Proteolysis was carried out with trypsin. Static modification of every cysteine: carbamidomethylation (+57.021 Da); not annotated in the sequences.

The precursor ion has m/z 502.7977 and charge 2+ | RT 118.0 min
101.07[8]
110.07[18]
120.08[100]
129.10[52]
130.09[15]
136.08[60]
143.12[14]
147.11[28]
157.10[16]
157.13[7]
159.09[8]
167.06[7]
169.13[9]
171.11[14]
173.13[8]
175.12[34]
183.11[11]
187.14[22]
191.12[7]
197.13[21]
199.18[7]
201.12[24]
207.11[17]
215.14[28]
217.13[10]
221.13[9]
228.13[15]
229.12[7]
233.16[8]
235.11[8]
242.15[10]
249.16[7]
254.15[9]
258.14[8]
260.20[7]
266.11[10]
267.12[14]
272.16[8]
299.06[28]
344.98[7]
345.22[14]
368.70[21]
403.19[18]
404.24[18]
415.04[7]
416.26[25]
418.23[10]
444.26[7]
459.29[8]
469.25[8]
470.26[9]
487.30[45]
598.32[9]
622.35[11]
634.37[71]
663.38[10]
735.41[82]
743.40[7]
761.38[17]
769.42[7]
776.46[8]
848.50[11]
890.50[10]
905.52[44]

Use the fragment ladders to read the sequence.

The precursor, m/z 502.7977 with charge state 2+, has neutral mass 1003.581 Da.

y ladder, read from the C-terminal end, beginning with water plus a proton (19.018):
y1 175.12: +156.10 = R
y3 345.22: +170.10 = possibly A + V, or G + L/I (order not shown)
y4 416.26: +71.04 = A
y5 487.30: +71.04 = A
y6 634.37: +147.07 = F
y7 735.41: +101.04 = T
y8 848.50: +113.09 = L/I
y9 905.52: +57.02 = G
Remaining mass between the last y ion and MH+: 99.07 = V

These steps get as far as VGLTFAA<gap 170.10>R, leaving the gaps open. L = Leu or Ile.

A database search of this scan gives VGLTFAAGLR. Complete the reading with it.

170.10: GL, 170.106 by calculation
Peptide mass: 1003.581 Da (calculated).

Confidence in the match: 0.99
Fragment matches: 120.08 (imm(F)), 129.10 (a2), 143.12 (int. GL-CO), 157.10 (b2), 171.11 (int. GL), 175.12 (y1), 187.14 (int. LT-CO), 197.13 (int. LT-H2O), 215.14 (int. LT), 242.15 (int. AGL), 254.15 (int. GLT-H2O), 272.16 (int. GLT), 345.22 (y3), 416.26 (y4), 444.26 (y9-H2O²⁺), 487.30 (y5), 634.37 (y6), 735.41 (y7), 848.50 (y8), 905.52 (y9)